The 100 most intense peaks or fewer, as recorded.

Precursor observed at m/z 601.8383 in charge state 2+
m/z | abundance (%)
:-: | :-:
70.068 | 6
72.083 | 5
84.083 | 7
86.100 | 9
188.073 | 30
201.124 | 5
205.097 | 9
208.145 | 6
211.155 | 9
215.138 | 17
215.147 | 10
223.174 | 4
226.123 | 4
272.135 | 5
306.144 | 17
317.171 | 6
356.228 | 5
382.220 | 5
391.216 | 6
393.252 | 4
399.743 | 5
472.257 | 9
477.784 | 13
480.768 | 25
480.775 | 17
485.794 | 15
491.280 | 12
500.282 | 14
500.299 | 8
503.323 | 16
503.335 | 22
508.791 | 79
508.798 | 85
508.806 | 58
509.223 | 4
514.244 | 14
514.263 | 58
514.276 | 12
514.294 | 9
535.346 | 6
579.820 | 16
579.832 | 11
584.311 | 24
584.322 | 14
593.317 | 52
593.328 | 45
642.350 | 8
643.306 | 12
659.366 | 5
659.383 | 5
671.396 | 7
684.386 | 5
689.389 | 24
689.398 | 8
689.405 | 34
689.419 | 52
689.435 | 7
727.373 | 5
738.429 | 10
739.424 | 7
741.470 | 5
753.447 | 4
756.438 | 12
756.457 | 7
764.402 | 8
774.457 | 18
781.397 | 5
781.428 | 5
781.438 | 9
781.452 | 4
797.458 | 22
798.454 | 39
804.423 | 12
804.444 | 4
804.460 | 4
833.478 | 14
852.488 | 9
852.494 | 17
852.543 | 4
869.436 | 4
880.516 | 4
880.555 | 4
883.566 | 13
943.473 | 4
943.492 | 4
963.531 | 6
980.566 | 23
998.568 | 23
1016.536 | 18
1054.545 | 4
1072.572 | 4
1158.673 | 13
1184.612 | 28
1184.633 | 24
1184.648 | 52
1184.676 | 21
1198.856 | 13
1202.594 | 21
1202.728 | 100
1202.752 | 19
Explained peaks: 205.097: y_1, 306.144: y_2, 689.405: y_5, 804.444: y_6, 480.775: y_7++, 514.263: b_4, 642.350: b_5, 798.454: b_6, 998.568: b_8, 671.396: y_5-H2O, 943.492: y_7-NH3, 472.257: y_7-NH3++, 1072.572: y_8-NH3, 781.428: b_6-NH3, 391.216: b_6-NH3++, 880.516: b_7-NH3, 980.566: b_8-H2O, 491.280: b_8-NH3++, 215.138: a_2, 593.317: prec-NH3++, 72.083: immonium V
Peptide: LERDKRVTW
Confidence in the match: 99%
Modified residues: none; Molecular formula: C53H87N17O15; Mass error: +4.4 ppm; Backbone bonds with an ion: 7 of 8; Protein match: Thioredoxin-related transmembrane protein 2 (TMX2, Q9Y320)

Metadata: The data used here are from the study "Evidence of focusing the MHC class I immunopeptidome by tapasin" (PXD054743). The origin of the sample is Homo sapiens. Non-denaturing cell lysis, MHC class I immunoaffinity purification with pan-HLA class I antibody W6/32, acid elution of peptides, fractionation into 9 peptide pools per line; DDA on a SCIEX TripleTOF 5600+. Protease treatment was omitted before the peptides were measured. Spectra from TripleTOF 5600.